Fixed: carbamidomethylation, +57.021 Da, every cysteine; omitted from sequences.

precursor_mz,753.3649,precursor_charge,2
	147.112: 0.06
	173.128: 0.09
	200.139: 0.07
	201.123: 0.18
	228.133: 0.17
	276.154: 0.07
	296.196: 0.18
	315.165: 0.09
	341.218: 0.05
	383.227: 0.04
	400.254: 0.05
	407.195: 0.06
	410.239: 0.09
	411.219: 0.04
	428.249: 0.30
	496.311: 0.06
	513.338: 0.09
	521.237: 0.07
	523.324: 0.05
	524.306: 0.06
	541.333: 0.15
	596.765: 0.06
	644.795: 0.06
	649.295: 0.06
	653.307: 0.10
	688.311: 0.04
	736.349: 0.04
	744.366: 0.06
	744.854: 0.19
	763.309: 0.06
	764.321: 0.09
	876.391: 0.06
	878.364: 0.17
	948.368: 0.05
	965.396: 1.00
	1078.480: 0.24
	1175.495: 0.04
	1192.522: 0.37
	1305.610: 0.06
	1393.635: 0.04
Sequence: LSINISNDQNMEK, 0.99
PTMs: none | Elemental formula: C61H104N18O24S | Theoretical neutral mass: 1504.7192 Da | Mass error: -2.6 ppm | Explained intensity: 94% | Residues the ladder does not order: L1-S2
What each peak is: 147.112 is y1 | 276.154 is y2 | 407.195 is y3 | 521.237 is y4 | 649.295 is y5 | 764.321 is y6 | 878.364 is y7 | 965.396 is y8 | 1078.480 is y9 | 1192.522 is y10 | 596.765 is y10^2 | 1305.610 is y11 | 653.307 is y11^2 | 201.123 is b2 | 428.249 is b4 | 541.333 is b5 | 948.368 is y8-NH3 | 1175.495 is y10-NH3 | 644.795 is y11-NH3^2 | 688.311 is y12-NH3^2 | 296.196 is b3-H2O | 410.239 is b4-H2O | 411.219 is b4-NH3 | 523.324 is b5-H2O | 524.306 is b5-NH3 | 173.128 is a2 | 400.254 is a4 | 513.338 is a5 | 744.366 is p-H2O^2 | 744.854 is p-NH3^2 | 200.139 is int(IN-CO) | 228.133 is int(IN) | 315.165 is int(SIN) | 341.218 is int(INI)

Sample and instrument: Sample conditions: run type: standard. Fragmentation was carried out by HCD. The sample consists of synthetic peptides.